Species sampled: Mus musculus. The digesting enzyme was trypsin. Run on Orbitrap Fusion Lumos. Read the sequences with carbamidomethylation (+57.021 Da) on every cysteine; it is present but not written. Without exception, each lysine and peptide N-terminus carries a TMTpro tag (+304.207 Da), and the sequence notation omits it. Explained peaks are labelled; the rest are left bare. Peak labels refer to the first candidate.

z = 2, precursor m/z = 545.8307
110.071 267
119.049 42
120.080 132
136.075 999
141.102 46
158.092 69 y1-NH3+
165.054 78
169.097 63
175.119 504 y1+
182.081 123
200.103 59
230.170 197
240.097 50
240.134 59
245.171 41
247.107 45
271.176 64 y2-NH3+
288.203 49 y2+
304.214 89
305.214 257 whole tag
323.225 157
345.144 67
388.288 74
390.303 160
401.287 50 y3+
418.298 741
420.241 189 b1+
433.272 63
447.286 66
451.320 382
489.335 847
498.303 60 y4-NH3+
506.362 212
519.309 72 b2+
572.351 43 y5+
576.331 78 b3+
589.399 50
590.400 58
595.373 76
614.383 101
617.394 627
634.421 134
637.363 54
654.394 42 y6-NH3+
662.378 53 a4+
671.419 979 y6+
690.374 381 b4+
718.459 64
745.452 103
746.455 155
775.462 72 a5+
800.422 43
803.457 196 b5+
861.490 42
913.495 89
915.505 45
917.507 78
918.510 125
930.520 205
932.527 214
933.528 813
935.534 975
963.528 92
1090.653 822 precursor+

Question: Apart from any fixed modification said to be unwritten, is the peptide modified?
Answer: No modification to report.

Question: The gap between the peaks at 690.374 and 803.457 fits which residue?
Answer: For a gap of 113.083, the match is leucine or isoleucine (L/I), with residue mass 113.084.

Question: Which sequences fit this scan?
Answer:
- DVGNLLR	secure

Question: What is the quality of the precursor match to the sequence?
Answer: Theoretical m/z = 545.8306, thus error = +0.1 ppm.

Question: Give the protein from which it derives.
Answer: Structural maintenance of chromosomes protein 4 (Smc4, Q8CG47), residues 206 to 212.

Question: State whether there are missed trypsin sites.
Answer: Zero missed sites.